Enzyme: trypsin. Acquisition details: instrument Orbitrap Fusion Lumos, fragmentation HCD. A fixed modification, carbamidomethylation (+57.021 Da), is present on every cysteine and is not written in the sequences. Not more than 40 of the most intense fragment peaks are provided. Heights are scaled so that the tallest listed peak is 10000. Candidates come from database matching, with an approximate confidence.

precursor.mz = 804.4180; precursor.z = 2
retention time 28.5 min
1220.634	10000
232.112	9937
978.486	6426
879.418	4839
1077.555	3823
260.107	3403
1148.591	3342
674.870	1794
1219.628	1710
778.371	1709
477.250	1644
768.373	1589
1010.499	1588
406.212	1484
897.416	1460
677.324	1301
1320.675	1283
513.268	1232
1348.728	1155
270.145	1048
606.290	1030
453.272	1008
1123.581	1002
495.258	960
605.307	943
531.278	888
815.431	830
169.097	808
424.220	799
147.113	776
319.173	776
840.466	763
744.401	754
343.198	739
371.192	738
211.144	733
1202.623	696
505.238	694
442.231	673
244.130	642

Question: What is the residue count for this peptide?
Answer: Its length is 13 residues.

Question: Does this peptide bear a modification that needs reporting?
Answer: Nope.

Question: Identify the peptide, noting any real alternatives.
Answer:
  CVKPLLEYQACVK 99%

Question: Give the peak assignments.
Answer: 147.113 (y1) | 211.144 (int. PL) | 232.112 (a2) | 260.107 (b2) | 406.212 (y3) | 453.272 (int. PLLE) | 477.250 (y4) | 605.307 (y5) | 674.870 (y11++) | 768.373 (y6) | 840.466 (b7) | 897.416 (y7) | 1010.499 (y8) | 1123.581 (y9) | 1202.623 (b10) | 1220.634 (y10) | 1348.728 (y11)
Probably co-isolated: STVTAAVVTTATGEGSR (2+), giving 319.173 (y3) | 505.238 (y5) | 531.278 (b6) | 677.324 (y7) | 778.371 (y8) | 879.418 (y9) | 978.486 (y10) | 1077.555 (y11) | 1148.591 (y12) | 1219.628 (y13) | 1320.675 (y14)